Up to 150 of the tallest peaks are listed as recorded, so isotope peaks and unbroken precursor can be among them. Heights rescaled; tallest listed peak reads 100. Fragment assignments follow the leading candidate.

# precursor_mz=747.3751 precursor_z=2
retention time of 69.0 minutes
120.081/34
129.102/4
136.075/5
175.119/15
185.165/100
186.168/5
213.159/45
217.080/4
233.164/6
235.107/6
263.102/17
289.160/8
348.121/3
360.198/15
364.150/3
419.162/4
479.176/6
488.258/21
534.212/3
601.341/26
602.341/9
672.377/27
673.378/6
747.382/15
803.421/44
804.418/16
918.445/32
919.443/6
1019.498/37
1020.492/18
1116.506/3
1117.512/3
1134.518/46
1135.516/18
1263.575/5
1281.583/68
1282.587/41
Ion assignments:
120.081: Imm-F
175.119: y1+
185.165: a2+
186.168: a2+ M+1
213.159: b2+
217.080: int DT
235.107: int FD-CO
263.102: int FD
289.160: y2+
348.121: int TDM
360.198: y3+
364.150: int FDT
419.162: int TDMA
479.176: int FDTD
488.258: y4+
601.341: y5+
602.341: y5+ M+1
672.377: y6+
673.378: y6+ M+1
803.421: y7+
804.418: y7+ M+1
918.445: y8+
919.443: y8+ M+1
1019.498: y9+
1020.492: y9+ M+1
1116.506: y10-H2O+
1117.512: b10-NH3+
1134.518: y10+
1135.516: y10+ M+1
1263.575: y11-H2O+
1281.583: y11+
1282.587: y11+ M+1
Peptide call: VIFDTDMALQANR 0.99
Modifications: none; Formula: C64H104N18O21S; Error: +0.8 ppm; Cleavages seen: 11 of 12; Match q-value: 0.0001; From protein: Uncharacterized protein (DPMN_001002, A0A9D4MJ36); Organism: Dreissena polymorpha; Order taken from the database: V1-I2

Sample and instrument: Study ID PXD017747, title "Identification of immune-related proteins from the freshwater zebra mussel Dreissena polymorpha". Taxon: Dreissena polymorpha. Digested with trypsin. The experiment used Q Exactive HF as its mass spectrometer.